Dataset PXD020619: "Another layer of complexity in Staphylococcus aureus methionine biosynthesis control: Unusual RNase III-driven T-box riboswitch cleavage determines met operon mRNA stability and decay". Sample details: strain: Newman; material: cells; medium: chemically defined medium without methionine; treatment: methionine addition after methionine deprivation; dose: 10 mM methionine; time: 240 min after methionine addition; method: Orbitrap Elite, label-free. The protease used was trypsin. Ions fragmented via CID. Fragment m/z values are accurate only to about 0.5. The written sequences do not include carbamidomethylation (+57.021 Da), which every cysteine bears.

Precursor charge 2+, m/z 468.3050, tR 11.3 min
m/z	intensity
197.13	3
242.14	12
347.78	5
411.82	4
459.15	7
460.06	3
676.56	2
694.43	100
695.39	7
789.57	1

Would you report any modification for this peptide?
No, none to report.

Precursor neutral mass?
Multiplying (m/z − 1.00728) by 2 gives a neutral mass of 934.595 Da.

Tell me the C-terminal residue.
Lysine (K).

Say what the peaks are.
694.43 [y6]; 347.78 [y6++]; 411.82 [y7++ +K]; 242.14 [b2 +IK]; 789.57 [b7]; 695.39 [y6 isotope]

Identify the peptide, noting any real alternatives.
IKPHVTIK
Confidence: very strong
Next best: -

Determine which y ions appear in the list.
y6 and y7.

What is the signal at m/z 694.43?
The peak at m/z 694.43 is the ion y6, which here means the last 6 residues (PHVTIK), charge 1+.